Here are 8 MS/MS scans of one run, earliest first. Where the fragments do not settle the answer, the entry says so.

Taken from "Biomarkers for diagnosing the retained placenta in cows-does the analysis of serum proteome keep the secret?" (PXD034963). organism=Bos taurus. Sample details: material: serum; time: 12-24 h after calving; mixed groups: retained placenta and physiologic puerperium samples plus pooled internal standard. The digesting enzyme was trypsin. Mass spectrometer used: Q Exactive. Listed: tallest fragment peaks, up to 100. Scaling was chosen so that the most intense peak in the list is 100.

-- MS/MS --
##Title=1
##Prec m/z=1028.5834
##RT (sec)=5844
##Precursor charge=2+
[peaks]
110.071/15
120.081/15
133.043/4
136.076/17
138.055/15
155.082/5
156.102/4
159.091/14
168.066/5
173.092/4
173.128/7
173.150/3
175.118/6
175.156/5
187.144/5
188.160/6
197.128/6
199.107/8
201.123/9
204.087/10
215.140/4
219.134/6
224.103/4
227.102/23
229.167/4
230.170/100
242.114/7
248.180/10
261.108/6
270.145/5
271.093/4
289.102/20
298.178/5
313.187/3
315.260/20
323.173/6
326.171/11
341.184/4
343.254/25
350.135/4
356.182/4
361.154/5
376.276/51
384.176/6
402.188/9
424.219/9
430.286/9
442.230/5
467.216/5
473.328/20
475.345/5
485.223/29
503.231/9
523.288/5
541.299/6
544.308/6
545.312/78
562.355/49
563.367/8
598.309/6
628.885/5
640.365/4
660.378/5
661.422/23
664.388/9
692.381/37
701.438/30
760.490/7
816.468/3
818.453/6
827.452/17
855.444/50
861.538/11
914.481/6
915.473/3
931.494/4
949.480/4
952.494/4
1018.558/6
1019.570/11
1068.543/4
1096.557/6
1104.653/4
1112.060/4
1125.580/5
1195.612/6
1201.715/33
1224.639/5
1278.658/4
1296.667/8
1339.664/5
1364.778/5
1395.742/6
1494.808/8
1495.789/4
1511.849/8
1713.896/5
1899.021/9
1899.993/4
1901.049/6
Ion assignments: {"y1": 376.276, "y2": 562.355, "y3": 661.422, "y4": 760.490, "y5": 861.538, "y8": 1104.653, "y9": 1201.715, "y10": 1364.778, "y11": 1511.849, "y13": 1713.896, "b1": 343.254, "b2": 430.286, "b3": 545.312, "b4": 692.381, "b5": 855.444, "b6": 952.494, "b8": 1096.557, "b9": 1195.612, "b10": 1296.667, "b11": 1395.742, "b12": 1494.808, "b10-H2O": 1278.658, "a1": 315.260, "a4": 664.388, "a5": 827.452, "precursor-H2O²⁺": 1019.570, "internal PG": 155.082, "internal VT-CO": 173.128, "internal VT": 201.123, "internal PGS-H2O": 224.103, "internal PGS": 242.114, "internal PGSV": 341.184, "internal SDF": 350.135, "internal PGSVT": 442.230, "internal PGSVTV": 541.299, "immonium F": 120.081, "immonium Y": 136.076, "immonium W": 159.091, "intact tag": 230.170}
Top candidate: (+229.16)-ISDFYPGSVTVVWK(+229.16) (confidence 99%)
Modifications: a TMT 6/10/11-plex tag on the N-terminus and a TMT 6/10/11-plex tag on K14

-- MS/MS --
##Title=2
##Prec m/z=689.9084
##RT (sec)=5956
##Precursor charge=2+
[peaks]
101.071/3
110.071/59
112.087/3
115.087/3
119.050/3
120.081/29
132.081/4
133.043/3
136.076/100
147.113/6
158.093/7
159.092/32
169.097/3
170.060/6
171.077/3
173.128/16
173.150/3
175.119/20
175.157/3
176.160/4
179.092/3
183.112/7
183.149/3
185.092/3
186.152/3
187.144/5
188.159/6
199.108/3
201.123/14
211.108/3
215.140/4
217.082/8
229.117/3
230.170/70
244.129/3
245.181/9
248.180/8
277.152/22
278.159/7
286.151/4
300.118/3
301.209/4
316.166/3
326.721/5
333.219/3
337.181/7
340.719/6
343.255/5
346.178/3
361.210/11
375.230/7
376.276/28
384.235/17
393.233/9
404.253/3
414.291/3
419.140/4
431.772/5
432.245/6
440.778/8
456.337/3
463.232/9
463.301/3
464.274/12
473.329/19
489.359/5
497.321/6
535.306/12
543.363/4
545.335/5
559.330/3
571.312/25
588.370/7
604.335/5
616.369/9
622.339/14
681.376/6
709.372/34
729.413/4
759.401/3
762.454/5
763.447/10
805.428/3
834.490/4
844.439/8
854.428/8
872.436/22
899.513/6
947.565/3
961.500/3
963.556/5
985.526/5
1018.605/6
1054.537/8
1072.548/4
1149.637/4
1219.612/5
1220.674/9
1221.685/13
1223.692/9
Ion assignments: {"y1": 175.119, "y8": 834.490, "y9": 947.565, "y10": 1018.605, "b1": 361.210, "b2": 432.245, "b3": 545.335, "b4": 616.369, "b5": 763.447, "b7": 963.556, "y1-NH3": 158.093, "y3-NH3": 286.151, "a1": 333.219, "a2": 404.253, "immonium R-NH3": 112.087, "immonium F": 120.081, "intact tag": 230.170}
Top candidate: (+229.16)-MALAFLSLGAR (confidence 85%)
Modifications: a TMT 6/10/11-plex tag on the N-terminus

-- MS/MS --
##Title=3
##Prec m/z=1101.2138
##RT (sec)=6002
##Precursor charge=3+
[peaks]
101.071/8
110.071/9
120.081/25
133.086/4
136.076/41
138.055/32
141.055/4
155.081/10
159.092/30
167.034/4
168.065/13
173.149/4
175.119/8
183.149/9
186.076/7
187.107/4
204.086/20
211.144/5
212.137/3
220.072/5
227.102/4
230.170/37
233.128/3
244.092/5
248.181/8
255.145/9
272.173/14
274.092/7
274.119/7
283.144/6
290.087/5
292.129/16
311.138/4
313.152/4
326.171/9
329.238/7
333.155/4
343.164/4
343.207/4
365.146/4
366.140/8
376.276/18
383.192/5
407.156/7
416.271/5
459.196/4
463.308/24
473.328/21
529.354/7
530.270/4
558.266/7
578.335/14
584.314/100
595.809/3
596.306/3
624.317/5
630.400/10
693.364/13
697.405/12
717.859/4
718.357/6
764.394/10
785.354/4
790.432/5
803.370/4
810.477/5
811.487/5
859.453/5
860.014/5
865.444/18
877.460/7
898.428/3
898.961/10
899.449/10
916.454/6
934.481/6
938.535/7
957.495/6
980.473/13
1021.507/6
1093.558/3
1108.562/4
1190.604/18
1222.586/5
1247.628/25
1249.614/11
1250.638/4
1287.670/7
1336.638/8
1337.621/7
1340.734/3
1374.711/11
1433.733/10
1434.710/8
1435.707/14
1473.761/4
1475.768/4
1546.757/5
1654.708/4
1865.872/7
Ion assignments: {"y1": 175.119, "y7²⁺": 343.207, "b1": 329.238, "b2": 416.271, "b3": 529.354, "b4": 630.400, "b5": 790.432, "b6": 877.460, "b7": 934.481, "b8": 1021.507, "b10": 1249.614, "b6-H2O": 859.453, "immonium Q": 101.071, "immonium Y": 136.076, "immonium W": 159.092, "intact tag": 230.170}
Top candidate: (+229.16)-VSITC(+57.02)SGSNNNIGSYAVGWYQQVPGSGLR selected as M+1 (confidence 70%)

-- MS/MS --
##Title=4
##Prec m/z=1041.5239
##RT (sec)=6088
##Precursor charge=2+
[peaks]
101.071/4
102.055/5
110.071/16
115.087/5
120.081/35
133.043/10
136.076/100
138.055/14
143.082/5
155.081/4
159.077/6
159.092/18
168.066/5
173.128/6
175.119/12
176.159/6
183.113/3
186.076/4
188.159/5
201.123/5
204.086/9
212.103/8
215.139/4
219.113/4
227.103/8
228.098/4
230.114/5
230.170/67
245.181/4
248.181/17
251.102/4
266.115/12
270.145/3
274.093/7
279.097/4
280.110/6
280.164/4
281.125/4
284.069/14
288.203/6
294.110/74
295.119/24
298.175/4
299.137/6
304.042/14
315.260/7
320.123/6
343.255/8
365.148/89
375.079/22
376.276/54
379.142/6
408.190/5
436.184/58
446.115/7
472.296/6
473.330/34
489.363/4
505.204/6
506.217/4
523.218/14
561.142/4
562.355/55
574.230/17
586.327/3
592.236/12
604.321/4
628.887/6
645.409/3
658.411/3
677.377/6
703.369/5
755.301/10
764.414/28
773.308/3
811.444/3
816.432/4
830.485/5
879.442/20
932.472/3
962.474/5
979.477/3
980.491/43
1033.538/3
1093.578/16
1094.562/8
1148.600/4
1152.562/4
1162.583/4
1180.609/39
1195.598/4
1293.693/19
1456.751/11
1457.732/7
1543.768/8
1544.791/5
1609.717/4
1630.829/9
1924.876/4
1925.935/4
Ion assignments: {"y1": 175.119, "y2": 288.203, "b1": 343.255, "b2": 472.296, "b4": 703.369, "b8": 1148.600, "a1": 315.260, "immonium Q": 101.071, "immonium E": 102.055, "immonium F": 120.081, "immonium C(cam)": 133.043, "intact tag": 230.170}
Top candidate: (+229.16)-IEC(+57.02)ALNFAMQGAEEIR selected as M+1 (confidence 25%)

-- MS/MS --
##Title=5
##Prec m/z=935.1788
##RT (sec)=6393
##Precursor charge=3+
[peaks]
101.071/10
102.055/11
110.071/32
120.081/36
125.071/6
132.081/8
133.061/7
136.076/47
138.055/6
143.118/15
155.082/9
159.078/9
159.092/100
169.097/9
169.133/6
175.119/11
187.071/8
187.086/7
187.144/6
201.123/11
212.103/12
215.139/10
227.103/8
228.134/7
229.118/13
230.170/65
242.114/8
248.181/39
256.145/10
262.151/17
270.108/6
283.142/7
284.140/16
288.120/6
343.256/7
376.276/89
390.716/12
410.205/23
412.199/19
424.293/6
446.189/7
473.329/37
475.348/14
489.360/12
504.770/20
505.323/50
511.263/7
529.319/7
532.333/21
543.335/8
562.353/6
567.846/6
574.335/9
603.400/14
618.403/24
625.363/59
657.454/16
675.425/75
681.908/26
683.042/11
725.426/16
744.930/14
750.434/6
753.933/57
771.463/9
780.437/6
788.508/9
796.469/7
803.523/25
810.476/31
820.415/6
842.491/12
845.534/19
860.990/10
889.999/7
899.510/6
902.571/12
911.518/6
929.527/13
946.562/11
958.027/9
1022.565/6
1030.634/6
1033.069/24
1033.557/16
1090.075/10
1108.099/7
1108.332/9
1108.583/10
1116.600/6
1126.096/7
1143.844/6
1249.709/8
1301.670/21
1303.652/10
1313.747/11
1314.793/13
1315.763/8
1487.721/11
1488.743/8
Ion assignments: {"y1": 376.276, "y2": 475.348, "y3": 603.400, "y5": 803.523, "y6": 902.571, "y7": 1030.634, "y10²⁺": 750.434, "b1": 343.256, "b6": 771.463, "b7": 842.491, "b8": 929.527, "b11": 1301.670, "b12": 1487.721, "b8-H2O": 911.518, "internal PWQ": 412.199, "internal PWQV": 511.263, "immonium Q": 101.071, "immonium E": 102.055, "immonium W": 159.092, "intact tag": 230.170}
Top candidate: (+229.16)-IVGGTNASWGEWPWQVSLQVK(+229.16) selected as M+3 (confidence 99%)
Modifications: a TMT 6/10/11-plex tag on the N-terminus and a TMT 6/10/11-plex tag on K21 | Organism: Bos taurus

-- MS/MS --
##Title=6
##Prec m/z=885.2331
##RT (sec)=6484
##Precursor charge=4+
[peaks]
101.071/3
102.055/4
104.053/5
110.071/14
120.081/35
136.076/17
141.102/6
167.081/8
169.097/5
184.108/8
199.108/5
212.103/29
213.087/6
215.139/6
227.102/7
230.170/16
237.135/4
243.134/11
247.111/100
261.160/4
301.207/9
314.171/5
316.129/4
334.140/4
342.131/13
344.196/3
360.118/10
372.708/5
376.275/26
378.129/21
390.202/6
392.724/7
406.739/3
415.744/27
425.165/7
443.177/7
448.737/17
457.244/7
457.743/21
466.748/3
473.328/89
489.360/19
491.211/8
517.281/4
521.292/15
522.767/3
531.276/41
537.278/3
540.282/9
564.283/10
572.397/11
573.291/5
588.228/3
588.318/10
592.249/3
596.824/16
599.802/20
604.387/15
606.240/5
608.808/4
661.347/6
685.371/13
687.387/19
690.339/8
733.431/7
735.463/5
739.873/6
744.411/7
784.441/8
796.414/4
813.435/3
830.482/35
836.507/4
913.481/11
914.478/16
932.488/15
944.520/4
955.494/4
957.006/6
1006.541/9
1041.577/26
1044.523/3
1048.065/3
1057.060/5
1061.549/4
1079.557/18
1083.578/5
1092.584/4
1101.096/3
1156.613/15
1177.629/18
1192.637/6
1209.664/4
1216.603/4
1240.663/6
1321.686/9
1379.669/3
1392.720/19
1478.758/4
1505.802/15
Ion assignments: {"y1": 376.275, "y2": 489.360, "y3": 604.387, "y4": 733.431, "y5": 830.482, "y5²⁺": 415.744, "y6": 944.520, "y7": 1041.577, "y7²⁺": 521.292, "y28³⁺": 1079.557, "b1": 301.207, "b5": 685.371, "b6": 784.441, "b7": 913.481, "b8": 1044.523, "b10": 1216.603, "b11": 1379.669, "b16²⁺": 957.006, "b17²⁺": 1006.541, "b18²⁺": 1057.060, "b19²⁺": 1092.584, "b20²⁺": 1156.613, "y5-H2O²⁺": 406.739, "b18-H2O²⁺": 1048.065, "b19-H2O²⁺": 1083.578, "internal PED": 342.131, "immonium Q": 101.071, "immonium E": 102.055, "immonium M": 104.053, "immonium H": 110.071, "immonium Y": 136.076, "intact tag": 230.170, "b7 M+1": 914.478}
Top candidate: (+229.16)-APSAEVEMTAYVILAHVTAQP(+15.99)APNPEDLK(+229.16) selected as M+1 (confidence 90%)
Modifications: a TMT 6/10/11-plex tag on the N-terminus, oxidation on P21 and a TMT 6/10/11-plex tag on K29 | Organism: Bos taurus

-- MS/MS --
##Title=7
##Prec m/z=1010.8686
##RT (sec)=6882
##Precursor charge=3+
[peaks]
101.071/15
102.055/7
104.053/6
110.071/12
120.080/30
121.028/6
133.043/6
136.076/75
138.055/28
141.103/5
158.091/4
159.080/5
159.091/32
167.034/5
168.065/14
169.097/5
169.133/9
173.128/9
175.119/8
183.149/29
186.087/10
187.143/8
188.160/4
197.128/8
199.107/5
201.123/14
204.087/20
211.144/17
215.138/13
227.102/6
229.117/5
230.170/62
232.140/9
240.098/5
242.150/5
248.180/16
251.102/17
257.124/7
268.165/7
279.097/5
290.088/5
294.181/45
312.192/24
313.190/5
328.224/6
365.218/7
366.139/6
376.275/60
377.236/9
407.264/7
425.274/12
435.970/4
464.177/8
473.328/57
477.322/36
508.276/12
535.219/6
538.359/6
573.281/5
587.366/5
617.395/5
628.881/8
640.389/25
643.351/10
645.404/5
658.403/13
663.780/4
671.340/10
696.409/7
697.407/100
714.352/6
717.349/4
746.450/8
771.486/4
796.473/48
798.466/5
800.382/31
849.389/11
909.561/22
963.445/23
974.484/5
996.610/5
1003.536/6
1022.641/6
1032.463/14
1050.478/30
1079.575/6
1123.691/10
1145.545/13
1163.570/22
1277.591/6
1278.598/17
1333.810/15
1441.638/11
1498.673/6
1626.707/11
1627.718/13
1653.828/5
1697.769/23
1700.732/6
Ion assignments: {"y1": 376.275, "y2": 477.322, "y3": 640.389, "y4": 697.407, "y5": 796.473, "y6": 909.561, "y7": 1022.641, "y8": 1123.691, "b1": 377.236, "b2": 508.276, "b3": 671.340, "b4": 800.382, "b5": 963.445, "b6": 1050.478, "b7": 1163.570, "b8": 1278.598, "b10": 1498.673, "b12": 1697.769, "b6-H2O": 1032.463, "b7-H2O": 1145.545, "a3": 643.351, "internal AP-CO": 141.103, "internal GQ-CO": 158.091, "internal AP": 169.097, "internal SI-CO": 173.128, "internal PL-CO": 183.149, "internal GQ": 186.087, "internal LT-CO": 187.143, "internal LT-H2O": 197.128, "internal SI": 201.123, "internal PL": 211.144, "internal LT": 215.138, "internal IN(+0.98)": 229.117, "internal YS": 251.102, "internal GQA": 257.124, "internal N(+0.98)Y": 279.097, "internal PLT-H2O": 294.181, "internal PLT": 312.192, "internal LTL": 328.224, "internal PLTL": 425.274, "internal N(+0.98)YGQ": 464.177, "internal PLTLL": 538.359, "immonium Q": 101.071, "immonium E": 102.055, "immonium M": 104.053, "immonium F": 120.080, "immonium Y": 136.076, "intact tag": 230.170}
Top candidate: (+229.16)-FMYEYSIN(+0.98)YGQAPLTLLVGYTK(+229.16) (confidence 98%)
Modifications: a TMT 6/10/11-plex tag on the N-terminus, deamidation on N8 and a TMT 6/10/11-plex tag on K22

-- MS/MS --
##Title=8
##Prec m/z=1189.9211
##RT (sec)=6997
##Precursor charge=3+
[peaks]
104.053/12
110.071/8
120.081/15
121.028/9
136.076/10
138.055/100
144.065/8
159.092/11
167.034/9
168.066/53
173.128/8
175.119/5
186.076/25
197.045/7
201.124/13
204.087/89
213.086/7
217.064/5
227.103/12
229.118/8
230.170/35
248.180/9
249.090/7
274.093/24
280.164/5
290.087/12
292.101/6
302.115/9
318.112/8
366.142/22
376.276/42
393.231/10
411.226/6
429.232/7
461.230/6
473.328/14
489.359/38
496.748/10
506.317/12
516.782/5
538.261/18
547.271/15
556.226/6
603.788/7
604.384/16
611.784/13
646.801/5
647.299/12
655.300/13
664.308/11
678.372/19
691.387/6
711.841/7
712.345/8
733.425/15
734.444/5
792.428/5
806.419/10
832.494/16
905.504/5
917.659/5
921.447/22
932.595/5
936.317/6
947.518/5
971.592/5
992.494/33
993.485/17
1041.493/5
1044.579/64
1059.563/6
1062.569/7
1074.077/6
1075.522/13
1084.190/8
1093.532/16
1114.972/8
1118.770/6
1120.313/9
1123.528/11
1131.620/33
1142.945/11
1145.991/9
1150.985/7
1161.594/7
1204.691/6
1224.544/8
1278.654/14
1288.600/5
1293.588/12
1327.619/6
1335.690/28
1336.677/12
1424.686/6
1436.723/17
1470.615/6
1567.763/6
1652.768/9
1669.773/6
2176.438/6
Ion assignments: {"y1": 376.276, "y2": 489.359, "y3": 604.384, "y4": 733.425, "y5": 832.494, "y6": 947.518, "y7": 1044.579, "y8": 1131.620, "y9": 1278.654, "y10": 1335.690, "y11": 1436.723, "y12": 1567.763, "b1": 393.231, "b2": 506.317, "b4": 678.372, "b5": 806.419, "b6": 921.447, "b7": 992.494, "b8": 1093.532, "b11": 1424.686, "b8-H2O": 1075.522, "b10-H2O": 1293.588, "internal SILD": 429.232, "internal PDVED": 556.226, "immonium M": 104.053, "immonium F": 120.081, "immonium Y": 136.076, "intact tag": 230.170}
Top candidate: (+229.16)-YLGDQDATMSILDISM(+15.99)MTGFSPDVEDLK(+229.16) selected as M+1 (confidence 60%) / (+229.16)-YLGDQDATMSILDISMM(+15.99)TGFSPDVEDLK(+229.16) selected as M+1 (confidence 30%) / (+229.16)-YLGDQDATM(+15.99)SILDISMMTGFSPDVEDLK(+229.16) selected as M+1 (confidence 5%)
Organism: Bos taurus